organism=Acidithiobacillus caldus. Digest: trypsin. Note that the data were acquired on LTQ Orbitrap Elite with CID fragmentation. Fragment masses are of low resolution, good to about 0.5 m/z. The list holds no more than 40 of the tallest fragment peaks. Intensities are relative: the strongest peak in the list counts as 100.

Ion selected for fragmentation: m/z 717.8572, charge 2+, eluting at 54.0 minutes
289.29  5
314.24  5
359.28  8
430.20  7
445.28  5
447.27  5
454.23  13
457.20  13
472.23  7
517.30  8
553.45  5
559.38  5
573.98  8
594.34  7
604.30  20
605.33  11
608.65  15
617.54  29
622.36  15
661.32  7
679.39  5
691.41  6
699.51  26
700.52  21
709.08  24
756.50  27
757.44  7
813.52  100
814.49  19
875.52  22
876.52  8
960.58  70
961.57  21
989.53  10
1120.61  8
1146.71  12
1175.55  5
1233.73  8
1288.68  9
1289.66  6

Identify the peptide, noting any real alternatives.
SNSWFGGPDQVLK, firm, 99%

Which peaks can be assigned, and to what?
y8	813.52
y9	960.58
y11++	617.54
y7	756.50
y6	699.51
parent-H2O++	709.08
y9 isotope	961.57
b5-H2O	604.30
y8 isotope	814.49
b5	622.36
b4-H2O	457.20
y10	1146.71
b12	1288.68
y11	1233.73
y3	359.28
y10++	573.98
b6-H2O	661.32
a5	594.34
y7 isotope	757.44
b12 isotope	1289.66
b3	289.29
b11	1175.55
b6	679.39
a4	447.27

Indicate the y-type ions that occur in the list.
y3, y6, y7, y8, y9, y10 and y11.

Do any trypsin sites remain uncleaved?
None present.